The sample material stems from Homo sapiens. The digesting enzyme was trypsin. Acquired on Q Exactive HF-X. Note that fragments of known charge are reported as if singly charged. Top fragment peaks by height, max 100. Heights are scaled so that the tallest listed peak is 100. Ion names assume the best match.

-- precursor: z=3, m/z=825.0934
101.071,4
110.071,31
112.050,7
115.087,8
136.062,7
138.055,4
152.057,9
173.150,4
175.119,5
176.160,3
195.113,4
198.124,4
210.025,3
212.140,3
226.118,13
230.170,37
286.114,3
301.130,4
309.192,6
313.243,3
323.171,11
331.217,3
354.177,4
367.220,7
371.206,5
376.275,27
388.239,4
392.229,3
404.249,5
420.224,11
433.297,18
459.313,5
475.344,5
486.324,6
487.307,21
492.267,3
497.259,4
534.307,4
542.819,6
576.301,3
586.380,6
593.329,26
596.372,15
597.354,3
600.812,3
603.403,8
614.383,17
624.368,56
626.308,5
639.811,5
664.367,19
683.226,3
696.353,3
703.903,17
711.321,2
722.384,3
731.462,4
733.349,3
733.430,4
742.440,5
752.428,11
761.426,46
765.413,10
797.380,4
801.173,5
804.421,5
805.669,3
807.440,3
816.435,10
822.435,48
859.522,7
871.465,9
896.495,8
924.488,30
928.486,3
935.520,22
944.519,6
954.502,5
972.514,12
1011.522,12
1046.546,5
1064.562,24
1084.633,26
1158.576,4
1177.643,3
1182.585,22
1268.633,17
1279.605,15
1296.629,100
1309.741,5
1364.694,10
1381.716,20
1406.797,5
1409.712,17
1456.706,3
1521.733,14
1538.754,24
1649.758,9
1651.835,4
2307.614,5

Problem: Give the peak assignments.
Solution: 376.275 y1; 433.297 y2; 593.329 y3; 664.367 y4; 765.413 y5; 822.435 y6; 935.520 y7; 1064.562 y8; 1177.643 y9; 331.217 b1; 388.239 b2; 487.307 b3; 624.368 b4; 761.426 b5; 924.488 b6; 1011.522 b7; 1182.585 b9; 1296.629 b10; 1409.712 b11; 1538.754 b12; 1651.835 b13; 576.301 y3-NH3; 804.421 y6-H2O; 1046.546 y8-H2O; 497.259 b7-H2O 2+; 1279.605 b10-NH3; 639.811 b10-H2O 2+; 696.353 b11-H2O 2+; 1521.733 b12-NH3; 459.313 a3; 596.372 a4; 733.430 a5; 896.495 a6; 1268.633 a10; 1381.716 a11; 286.114 internal-GNN; 301.130 internal-HY; 110.071 immonium H; 230.170 cleaved tag

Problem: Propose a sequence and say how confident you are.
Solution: (tmt)-TGVHHYSGNNIELGTAC(cam)GK(tmt) - firm